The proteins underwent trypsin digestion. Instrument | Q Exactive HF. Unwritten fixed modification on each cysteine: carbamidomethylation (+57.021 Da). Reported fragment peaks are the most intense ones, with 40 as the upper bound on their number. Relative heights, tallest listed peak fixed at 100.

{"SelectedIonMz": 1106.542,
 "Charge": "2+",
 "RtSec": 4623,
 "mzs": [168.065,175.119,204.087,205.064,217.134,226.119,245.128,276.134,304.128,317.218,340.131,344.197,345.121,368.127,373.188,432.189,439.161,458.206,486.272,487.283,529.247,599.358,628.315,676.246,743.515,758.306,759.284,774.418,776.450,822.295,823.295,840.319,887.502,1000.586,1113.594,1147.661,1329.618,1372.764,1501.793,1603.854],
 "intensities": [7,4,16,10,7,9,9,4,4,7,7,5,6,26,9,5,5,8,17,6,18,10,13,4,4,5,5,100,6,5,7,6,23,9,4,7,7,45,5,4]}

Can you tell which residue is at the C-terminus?
The residue is lysine (K).

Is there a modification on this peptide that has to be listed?
Yes (oxidation on M1).

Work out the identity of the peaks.
m/z 205.064: b2
m/z 226.119: int PQ
m/z 276.134: int QF
m/z 304.128: b3-CH4SO
m/z 317.218: y3
m/z 340.131: a3
m/z 345.121: int PSC
m/z 368.127: b3
m/z 373.188: int PQF
m/z 432.189: b5-CH4SO
m/z 439.161: b4
m/z 458.206: int IPSC
m/z 486.272: int PQFI
m/z 529.247: int PSCIA
m/z 599.358: int PQFII
m/z 628.315: int PSCIAV
m/z 774.418: y7
m/z 823.295: b8-NH3
m/z 840.319: b8
m/z 887.502: y8
m/z 1000.586: y9
m/z 1147.661: y10
m/z 1372.764: y12

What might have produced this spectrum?
  M(+15.99)GYAGNTEPQFIIPSCIAVK	0.99

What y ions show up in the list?
y3, y7, y8, y9, y10 and y12.

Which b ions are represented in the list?
b2, b3, b4 and b8.

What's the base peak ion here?
m/z 774.418 is due to y7, that is, the last 7 residues (PSCIAVK), charge 1+.

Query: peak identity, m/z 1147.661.
Assignment for m/z 1147.661: y10, i.e. the last 10 residues (FIIPSCIAVK), charge 1+.